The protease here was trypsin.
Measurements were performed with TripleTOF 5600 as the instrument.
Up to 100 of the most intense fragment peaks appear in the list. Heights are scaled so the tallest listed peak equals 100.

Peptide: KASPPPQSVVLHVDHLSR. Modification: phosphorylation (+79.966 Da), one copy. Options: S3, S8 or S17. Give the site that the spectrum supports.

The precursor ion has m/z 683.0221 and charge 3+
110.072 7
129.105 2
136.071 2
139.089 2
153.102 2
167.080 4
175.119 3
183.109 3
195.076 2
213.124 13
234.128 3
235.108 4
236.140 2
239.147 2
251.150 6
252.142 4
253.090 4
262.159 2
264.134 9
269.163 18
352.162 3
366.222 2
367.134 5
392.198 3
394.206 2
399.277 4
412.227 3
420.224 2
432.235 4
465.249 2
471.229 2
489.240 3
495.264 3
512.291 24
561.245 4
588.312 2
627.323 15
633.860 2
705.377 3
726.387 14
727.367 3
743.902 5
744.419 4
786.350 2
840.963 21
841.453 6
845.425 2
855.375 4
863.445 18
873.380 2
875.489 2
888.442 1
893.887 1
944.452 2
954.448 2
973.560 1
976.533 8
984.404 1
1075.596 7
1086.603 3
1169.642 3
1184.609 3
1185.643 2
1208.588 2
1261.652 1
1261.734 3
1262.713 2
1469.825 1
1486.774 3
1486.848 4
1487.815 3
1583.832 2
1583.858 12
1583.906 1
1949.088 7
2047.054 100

Judged by b3 at 367.134, y15^2 at 840.963 and y14 at 1583.858, the fit is to S3 and not to S8. Compatible with y4 at 512.291, y15^2 at 840.963 and y7 at 863.445: S3. Not compatible: S17. Answer: S3 (KAS[Phospho]PPPQSVVLHVDHLSR).

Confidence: high, 99%
Annotated peaks:
- 110.072: H immonium
- 175.119: y1
- 183.109: b2-NH3
- 251.150: int(LH)
- 253.090: int(DH)
- 269.163: b3-H3PO4
- 352.162: int(HVD)
- 367.134: b3
- 420.224: int(PPPQ)
- 432.235: y7^2
- 495.264: y4-NH3
- 512.291: y4
- 561.245: b5
- 627.323: y5
- 726.387: y6
- 743.902: y13^2
- 786.350: b7
- 840.963: y15^2
- 845.425: y7-H2O
- 855.375: b8-H2O
- 863.445: y7
- 873.380: b8
- 875.489: y16-H3PO4^2
- 954.448: b9-H2O
- 973.560: b10-H3PO4
- 976.533: y8
- 1075.596: y9
- 1184.609: b11
- 1583.858: y14
- 2047.054: p